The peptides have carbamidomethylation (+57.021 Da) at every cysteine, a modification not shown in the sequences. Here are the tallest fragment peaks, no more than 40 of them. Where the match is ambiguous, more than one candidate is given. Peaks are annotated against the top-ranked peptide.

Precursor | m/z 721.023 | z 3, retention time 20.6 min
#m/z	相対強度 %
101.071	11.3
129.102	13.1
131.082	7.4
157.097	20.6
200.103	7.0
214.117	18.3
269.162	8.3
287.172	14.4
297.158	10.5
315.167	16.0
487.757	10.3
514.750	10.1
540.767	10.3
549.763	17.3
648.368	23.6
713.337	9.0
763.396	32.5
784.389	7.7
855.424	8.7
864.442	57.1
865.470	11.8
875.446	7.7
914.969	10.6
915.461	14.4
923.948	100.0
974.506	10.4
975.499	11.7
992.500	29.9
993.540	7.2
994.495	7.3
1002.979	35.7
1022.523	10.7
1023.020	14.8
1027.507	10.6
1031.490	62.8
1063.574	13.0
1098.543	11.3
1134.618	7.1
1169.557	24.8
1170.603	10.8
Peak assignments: y6+ (648.368), y7+ (763.396), y8+ (864.442), y9+ (992.500), y17++ (923.948), y19++ (1002.979), y20++ (1031.490), b2+ (157.097), b3+ (214.117), b4+ (315.167), b8+ (784.389), b11++ (549.763), b12+ (1169.557), y5-H2O++ (287.172), b4-H2O+ (297.158), a2+ (129.102), internal AQ (200.103), Q immonium (101.071)
Hits:
1. VGGTPSREQDAAQTDGLRTTT: 99%
Elemental formula: C86H145N29O36
Protein match: Synaptopodin-2 (SYNPO2, Q9UMS6)
Residues: 514-534
Organism: Homo sapiens
Neutral mass: 2160.047 Da
Order not shown by the fragments: P5-E8, Q9-A11, G16-T21

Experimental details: Biological source: Homo sapiens. Fragmented using HCD.